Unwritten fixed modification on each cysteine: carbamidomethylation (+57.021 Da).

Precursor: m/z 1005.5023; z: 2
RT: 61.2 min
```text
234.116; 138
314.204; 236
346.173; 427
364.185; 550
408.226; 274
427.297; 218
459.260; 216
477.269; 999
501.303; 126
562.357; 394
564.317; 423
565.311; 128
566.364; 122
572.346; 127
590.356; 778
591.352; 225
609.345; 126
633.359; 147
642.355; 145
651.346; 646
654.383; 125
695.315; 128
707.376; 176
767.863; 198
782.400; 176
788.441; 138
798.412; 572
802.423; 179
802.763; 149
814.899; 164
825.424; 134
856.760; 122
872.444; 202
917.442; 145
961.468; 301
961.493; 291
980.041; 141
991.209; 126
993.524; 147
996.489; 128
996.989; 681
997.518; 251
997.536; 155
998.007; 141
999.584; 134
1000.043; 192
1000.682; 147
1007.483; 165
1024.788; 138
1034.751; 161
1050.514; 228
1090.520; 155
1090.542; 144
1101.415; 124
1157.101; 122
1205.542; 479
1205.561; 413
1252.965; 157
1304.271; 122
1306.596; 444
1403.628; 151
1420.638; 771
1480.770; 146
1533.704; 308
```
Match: YSLLLNTDEYFSGVNFK
Estimated confidence: 99%
Not ruled out: none
Mods: none
Elemental formula: C94H136N20O29
Calculated monoisotopic mass: 2008.9782 Da
Precursor mass error: +5.9 ppm
Share of listed intensity explained: 56%
Backbone bonds with an ion: 11 of 16
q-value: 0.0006
Protein match: Uncharacterized protein (NEF87_002646, A0ABY6HS70)
Position in protein: 65-81
Peak identities: b4 (477.269); b5 (590.356); y12 (1420.638); precursor-NH3²⁺ (996.989); y6 (651.346); y7 (798.412); b3 (364.185); y10 (1205.542); y11 (1306.596); b3-H2O (346.173); y5 (564.317); a5 (562.357); y13 (1533.704); y8 (961.468); y3 (408.226); b4-H2O (459.260); y14-H2O²⁺ (814.899); y9 (1090.520); y12-NH3 (1403.628); precursor-H2O²⁺ (996.489); b5-H2O (572.346)

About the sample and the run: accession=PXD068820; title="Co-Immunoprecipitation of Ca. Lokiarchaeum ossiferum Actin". The analysed material came from Candidatus Lokiarchaeum ossiferum. Experimental condition: material: formaldehyde-crosslinked cell lysate; treatment: anti-Lokiactin antibody pull-down; extract: immunoprecipitation, on-bead digest. The peptides come from proteins digested with trypsin. The experiment used timsTOF HT as its mass spectrometer.